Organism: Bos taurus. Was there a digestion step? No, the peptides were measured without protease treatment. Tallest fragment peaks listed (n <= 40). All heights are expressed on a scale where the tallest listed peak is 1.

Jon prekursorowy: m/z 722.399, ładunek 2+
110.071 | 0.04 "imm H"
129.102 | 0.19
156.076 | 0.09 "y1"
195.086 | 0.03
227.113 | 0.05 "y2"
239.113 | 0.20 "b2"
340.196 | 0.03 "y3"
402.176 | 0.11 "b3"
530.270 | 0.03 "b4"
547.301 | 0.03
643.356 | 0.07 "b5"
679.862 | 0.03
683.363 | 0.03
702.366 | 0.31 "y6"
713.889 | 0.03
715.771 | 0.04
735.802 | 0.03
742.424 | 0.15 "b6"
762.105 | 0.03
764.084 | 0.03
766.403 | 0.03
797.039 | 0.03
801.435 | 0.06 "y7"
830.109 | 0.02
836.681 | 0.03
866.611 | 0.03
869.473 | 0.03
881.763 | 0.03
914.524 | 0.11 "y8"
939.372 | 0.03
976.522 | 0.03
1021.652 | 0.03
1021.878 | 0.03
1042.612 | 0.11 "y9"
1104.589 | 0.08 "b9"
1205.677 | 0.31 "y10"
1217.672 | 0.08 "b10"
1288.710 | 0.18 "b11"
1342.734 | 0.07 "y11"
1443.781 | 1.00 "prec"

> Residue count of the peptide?
The peptide is 12 residues long.

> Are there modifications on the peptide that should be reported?
None.

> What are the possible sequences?
THYKLVPHQLAH [99%]

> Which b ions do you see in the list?
b2, b3, b4, b5, b6, b9, b10 and b11.

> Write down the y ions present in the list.
y1, y2, y3, y6, y7, y8, y9, y10 and y11.

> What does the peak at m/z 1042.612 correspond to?
m/z 1042.612 is assigned as y9, that is, the last 9 residues (KLVPHQLAH), charge 1+.